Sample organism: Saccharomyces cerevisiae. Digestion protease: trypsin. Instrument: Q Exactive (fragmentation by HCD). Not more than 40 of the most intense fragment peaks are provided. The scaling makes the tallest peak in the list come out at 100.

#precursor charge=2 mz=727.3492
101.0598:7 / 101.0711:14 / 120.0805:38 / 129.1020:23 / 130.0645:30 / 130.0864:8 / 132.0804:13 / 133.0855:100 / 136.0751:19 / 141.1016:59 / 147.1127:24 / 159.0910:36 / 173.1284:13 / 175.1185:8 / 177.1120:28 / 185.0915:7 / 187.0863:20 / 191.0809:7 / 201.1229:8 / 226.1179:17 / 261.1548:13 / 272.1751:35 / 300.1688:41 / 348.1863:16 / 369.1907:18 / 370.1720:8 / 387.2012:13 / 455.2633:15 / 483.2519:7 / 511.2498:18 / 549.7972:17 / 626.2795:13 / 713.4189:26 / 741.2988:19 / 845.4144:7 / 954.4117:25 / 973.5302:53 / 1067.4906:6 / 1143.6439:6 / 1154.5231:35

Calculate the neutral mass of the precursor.
1452.684 Da, where the mass equals 2 times (m/z − 1.00728).

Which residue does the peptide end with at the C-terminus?
Lysine, written K.

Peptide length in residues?
Length: 12 residues.

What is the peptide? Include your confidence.
LWSINVDDYSNK (0.99)

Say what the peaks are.
b2	300.1688
immonium W	159.0910
a2	272.1751
y10	1154.5231
y8	954.4117
y1	147.1127
y1-H2O	129.1020
y6	741.2988
immonium Y	136.0751
b3-H2O	369.1907
y4	511.2498
y3	348.1863
b3	387.2012
y2	261.1548
y5	626.2795
y1-NH3	130.0864
y9	1067.4906

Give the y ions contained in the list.
y1, y2, y3, y4, y5, y6, y8, y9 and y10.

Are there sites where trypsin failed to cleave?
No missed sites.

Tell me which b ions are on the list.
b2 and b3.

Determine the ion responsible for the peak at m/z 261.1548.
You are looking at y2 at m/z 261.1548, which corresponds to the last 2 residues (NK), charge 1+.